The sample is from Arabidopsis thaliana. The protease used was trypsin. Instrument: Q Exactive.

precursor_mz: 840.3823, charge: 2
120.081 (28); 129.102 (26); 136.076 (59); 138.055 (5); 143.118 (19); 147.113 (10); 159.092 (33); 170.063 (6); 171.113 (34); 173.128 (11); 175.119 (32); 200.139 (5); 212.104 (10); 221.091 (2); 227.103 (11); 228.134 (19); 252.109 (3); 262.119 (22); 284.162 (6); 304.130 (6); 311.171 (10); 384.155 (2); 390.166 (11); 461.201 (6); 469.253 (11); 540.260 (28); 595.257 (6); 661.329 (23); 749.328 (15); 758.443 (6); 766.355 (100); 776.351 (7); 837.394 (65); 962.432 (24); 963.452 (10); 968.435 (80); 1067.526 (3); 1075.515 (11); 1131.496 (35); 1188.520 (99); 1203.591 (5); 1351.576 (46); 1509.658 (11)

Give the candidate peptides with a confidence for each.
VAGTYGYMAPEYAMR
Chance of being right: 99%

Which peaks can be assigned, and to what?
ion	m/z
imm Y	136.08
a2+	143.12
b2+	171.11
y1+	175.12
a3+	200.14
internal-YG	221.09
internal-PE	227.10
b3+	228.13
b4-H2O+	311.17
internal-YGY	384.16
internal-PEY	390.17
internal-APEY	461.20
y4+	540.26
y6-NH3+	749.33
y6+	766.36
y7+	837.39
y8+	968.44
y9+	1131.50
y10+	1188.52
y11+	1351.58
y13+	1509.66

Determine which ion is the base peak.
m/z 766.355, ion y6+, the last 6 residues (PEYAMR), charge 1+.

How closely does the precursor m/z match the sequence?
The calculated m/z is 840.3815, so the error is +1.0 ppm.

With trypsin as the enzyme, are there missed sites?
There are none.

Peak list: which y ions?
y1, y4, y6, y7, y8, y9, y10, y11 and y13.